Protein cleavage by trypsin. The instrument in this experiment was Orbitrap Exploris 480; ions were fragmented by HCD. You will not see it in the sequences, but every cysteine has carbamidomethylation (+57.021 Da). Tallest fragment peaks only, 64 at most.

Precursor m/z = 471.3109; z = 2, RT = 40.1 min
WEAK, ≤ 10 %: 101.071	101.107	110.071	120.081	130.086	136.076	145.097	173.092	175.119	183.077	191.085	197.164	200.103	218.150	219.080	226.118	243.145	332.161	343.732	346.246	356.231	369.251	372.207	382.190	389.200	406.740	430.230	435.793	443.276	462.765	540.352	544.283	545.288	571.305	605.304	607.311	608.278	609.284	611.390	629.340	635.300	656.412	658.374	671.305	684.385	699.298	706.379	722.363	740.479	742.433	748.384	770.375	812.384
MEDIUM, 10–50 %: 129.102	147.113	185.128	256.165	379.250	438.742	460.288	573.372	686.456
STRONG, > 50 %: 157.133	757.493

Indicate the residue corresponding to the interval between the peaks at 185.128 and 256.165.
The observed gap, 71.037, agrees with the residue mass of alanine (A), 71.037.

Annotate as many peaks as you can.
y1 147.113
y2 218.150
y3 346.246
y4 460.288
y5 573.372
y6 686.456
y6++ 343.732
y7 757.493
y7++ 379.250
y8++ 435.793
b2 185.128
b3 256.165
b4 369.251
y1-H2O 129.102
y1-NH3 130.086
a2 157.133
internal NK 243.145
internal INK 356.231
immonium K 101.107

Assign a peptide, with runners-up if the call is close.
AIAIINKAK
Certainty: very high

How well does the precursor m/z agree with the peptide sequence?
Error in ppm: +0.3 (calculated m/z 471.3108).

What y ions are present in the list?
y1, y2, y3, y4, y5, y6, y7 and y8.